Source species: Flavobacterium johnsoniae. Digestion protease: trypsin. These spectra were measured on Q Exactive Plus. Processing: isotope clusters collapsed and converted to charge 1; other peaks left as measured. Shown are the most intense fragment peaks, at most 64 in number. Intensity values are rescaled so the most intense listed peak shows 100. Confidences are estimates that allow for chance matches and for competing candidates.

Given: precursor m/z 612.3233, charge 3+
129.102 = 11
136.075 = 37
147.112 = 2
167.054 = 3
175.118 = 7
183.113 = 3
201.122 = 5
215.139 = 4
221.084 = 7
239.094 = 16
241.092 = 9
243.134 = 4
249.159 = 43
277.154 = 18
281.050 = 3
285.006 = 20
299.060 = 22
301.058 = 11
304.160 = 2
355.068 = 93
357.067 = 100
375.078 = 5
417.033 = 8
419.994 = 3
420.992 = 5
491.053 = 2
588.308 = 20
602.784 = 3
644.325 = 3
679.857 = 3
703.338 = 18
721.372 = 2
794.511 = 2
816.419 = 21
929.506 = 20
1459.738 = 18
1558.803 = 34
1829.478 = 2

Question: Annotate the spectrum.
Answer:
* 175.118 = y1 +R
* 304.160 = y2 +E
* 588.308 = y5 +GQV
* 703.338 = y6 +D
* 816.419 = y7 +I
* 929.506 = y8 +L
* 644.325 = y11^2 +DDK
* 1459.738 = y13 +TA
* 1558.803 = y14 +V
* 277.154 = b2 +YI
* 721.372 = y13-18^2
* 249.159 = a2
* 183.113 = internal-VT-18
* 201.122 = internal-VT
* 136.075 = Imm-Y

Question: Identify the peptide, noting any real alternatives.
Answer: YIVTADDKLIDGQVER (confident, 99%)

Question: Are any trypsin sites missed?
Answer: The peptide has 1, after K8.

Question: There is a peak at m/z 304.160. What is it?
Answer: m/z 304.160 is y2: the last 2 residues (ER), charge 1+.

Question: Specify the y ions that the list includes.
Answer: y1, y2, y5, y6, y7, y8, y11, y13 and y14.